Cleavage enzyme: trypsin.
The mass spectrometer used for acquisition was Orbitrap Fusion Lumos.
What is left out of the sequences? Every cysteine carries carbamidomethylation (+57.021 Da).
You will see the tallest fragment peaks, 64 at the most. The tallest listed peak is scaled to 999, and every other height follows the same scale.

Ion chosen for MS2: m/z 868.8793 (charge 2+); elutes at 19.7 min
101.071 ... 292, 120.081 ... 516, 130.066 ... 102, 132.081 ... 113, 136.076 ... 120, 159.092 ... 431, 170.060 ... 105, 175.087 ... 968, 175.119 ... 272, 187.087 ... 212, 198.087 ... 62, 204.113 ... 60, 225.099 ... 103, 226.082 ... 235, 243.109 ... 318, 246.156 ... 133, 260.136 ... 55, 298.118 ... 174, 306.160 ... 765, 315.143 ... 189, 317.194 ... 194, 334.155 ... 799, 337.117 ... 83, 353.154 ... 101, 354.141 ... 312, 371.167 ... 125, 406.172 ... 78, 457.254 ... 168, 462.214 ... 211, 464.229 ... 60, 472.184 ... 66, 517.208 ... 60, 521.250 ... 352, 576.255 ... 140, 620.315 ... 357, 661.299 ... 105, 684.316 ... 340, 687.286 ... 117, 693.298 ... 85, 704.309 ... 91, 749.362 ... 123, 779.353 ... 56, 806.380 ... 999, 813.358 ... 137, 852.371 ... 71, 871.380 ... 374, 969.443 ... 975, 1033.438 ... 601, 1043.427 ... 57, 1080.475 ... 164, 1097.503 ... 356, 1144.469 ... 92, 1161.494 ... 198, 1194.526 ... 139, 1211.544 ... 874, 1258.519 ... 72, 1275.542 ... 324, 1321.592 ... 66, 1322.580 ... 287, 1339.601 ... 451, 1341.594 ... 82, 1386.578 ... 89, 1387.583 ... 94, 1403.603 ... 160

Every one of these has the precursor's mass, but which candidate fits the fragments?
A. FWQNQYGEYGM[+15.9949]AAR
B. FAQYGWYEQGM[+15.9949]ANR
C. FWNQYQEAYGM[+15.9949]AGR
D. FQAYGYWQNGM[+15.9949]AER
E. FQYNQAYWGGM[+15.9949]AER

Option A, FWQNQYGEYGM[+15.9949]AAR. Per candidate, the matched b and y ions number 14 for A, 1 for B, 6 for C, 2 for D and 1 for E.

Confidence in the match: 99%
Explained peaks: y8-CH4SO 806.380, y9-CH4SO 969.443, y11-CH4SO 1211.544, b2 334.155, a2 306.160, y9 1033.438, Imm-F 120.081, y12-CH4SO 1339.601, Imm-W 159.092, y6-CH4SO 620.315, y10-CH4SO 1097.503, y5 521.250, y6 684.316, y11 1275.542, internal QN 243.109, Imm-Q 101.071, y1 175.119, b3 462.214, y10 1161.494, y3 317.194, internal WQ 315.143, y5-CH4SO 457.254, y12 1403.603, b4 576.255, y7 813.358, y2 246.156, internal QNQ 371.167, y7-CH4SO 749.362, Imm-Y 136.076, b5-NH3 687.286, y12-NH3 isotope 1387.583, y10-NH3 1144.469, y12-NH3 1386.578, y12-H2O++ 693.298, internal NQY 406.172, y11-NH3 1258.519, y8-H2O 852.371, y4 464.229